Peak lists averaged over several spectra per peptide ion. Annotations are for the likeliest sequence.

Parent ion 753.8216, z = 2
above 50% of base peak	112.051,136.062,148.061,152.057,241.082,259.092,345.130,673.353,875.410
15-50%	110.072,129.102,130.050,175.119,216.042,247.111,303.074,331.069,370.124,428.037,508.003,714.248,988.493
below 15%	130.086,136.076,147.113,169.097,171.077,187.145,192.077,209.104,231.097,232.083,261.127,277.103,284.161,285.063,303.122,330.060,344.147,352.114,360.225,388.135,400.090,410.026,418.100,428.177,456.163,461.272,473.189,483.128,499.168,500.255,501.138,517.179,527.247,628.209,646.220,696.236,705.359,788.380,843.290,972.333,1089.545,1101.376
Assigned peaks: 129.102 -> y1-18; 130.086 -> y1-17; 136.076 -> imm Y; 147.113 -> y1; 303.074 -> a2; 331.069 -> b2; 360.225 -> y3; 400.090 -> b3-18; 418.100 -> b3; 428.177 -> int PDTN; 461.272 -> y4; 501.138 -> b4-18; 527.247 -> int PDTNV; 673.353 -> y6; 788.380 -> y7; 875.410 -> y8; 988.493 -> y9; 1089.545 -> y10
Interpretation: YS[+79.9663]STISDPDTNVK [moderate]; alternatively Y[+79.9663]SSTISDPDTNVK [very weak]
Protein match: 2-oxoglutarate dehydrogenase E1 component (sucA, P0AFG3) | Organism: Escherichia coli

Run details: Sample species: Escherichia coli. Fragmentation technique: HCD.